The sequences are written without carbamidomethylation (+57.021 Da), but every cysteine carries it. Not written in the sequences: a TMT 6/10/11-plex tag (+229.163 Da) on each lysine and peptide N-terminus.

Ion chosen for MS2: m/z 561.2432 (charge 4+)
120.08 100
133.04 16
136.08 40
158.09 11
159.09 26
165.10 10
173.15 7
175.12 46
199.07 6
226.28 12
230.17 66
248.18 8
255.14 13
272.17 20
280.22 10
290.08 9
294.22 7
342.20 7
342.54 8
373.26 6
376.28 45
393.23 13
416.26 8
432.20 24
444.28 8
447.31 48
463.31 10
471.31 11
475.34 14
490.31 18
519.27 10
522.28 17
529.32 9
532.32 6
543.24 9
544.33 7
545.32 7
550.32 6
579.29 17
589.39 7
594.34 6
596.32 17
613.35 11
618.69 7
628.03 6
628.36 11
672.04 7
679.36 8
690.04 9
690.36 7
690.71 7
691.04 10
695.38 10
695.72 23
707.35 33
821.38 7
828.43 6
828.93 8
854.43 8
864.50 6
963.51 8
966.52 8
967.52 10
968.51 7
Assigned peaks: 175.12: y1 | 272.17: y2 | 432.20: y3 | 821.38: y6 | 393.23: b1 | 522.28: b2 | 579.29: b3 | 707.35: b4 | 854.43: b5 | 158.09: y1-NH3 | 255.14: y2-NH3 | 543.24: y4-NH3 | 679.36: a4 | 120.08: Imm-F | 133.04: Imm-C(cam) | 136.08: Imm-Y | 230.17: tag ion
Possible peptides:
1. YEGQFCEYDNFQCPR (0.99)
Modifications: only the fixed ones; Formula: C95[13C]4H137N24[15N]O31S2; Monoisotopic mass: 2240.9458 Da; Error: -1.0 ppm; Share of listed intensity explained: 47%; From protein: Integrin beta-4 (ITGB4, P16144); Protein's organism: Homo sapiens; Precursor neutral mass: 2240.944 Da; Order taken from the database: C6-D9, N10-Q12

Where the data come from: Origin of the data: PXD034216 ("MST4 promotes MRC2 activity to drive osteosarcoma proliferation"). Derived from Homo sapiens. Sample details: strain: SaOS-2; material: osteosarcoma cells; tmt mix: MST4 overexpression and empty vector control, three replicates each. Digestion was done with trypsin. The instrument in this experiment was Orbitrap Fusion; ions were fragmented by HCD.